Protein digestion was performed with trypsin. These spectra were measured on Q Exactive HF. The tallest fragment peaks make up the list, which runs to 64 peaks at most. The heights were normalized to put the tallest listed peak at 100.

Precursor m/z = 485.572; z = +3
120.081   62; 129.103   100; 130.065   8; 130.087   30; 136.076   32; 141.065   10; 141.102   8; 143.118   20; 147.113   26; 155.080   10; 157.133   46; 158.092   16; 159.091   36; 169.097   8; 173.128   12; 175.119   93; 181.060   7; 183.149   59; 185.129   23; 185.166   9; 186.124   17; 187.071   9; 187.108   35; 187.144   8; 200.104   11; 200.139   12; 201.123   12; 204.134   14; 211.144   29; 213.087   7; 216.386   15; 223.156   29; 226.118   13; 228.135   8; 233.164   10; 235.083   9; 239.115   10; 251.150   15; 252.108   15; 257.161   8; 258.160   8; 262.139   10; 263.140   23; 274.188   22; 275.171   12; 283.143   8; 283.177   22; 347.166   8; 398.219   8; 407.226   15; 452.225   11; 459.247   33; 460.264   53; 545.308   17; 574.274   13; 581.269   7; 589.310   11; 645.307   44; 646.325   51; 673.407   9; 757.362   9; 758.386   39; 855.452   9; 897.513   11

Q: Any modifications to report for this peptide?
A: No, there is none to report.

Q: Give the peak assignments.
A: 175.119 = y1+ +R; 274.188 = y2+ +V; 460.264 = y3+ +W; 589.310 = y4+ +E; 646.325 = y5+ +G; 452.225 = b4+; 158.092 = y1-NH3+; 257.161 = y2-NH3+; 757.362 = y6-H2O+; 186.124 = a2+; 159.091 = imm. W

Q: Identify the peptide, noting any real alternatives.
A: VNHTLDEGEWVR
Confidence: confident, 99%
Probably mixed in: LPLADFHR [z=2] - 211.144 = b2+; 459.247 = y3+; 574.274 = y4+; 645.307 = y5+; 855.452 = y7+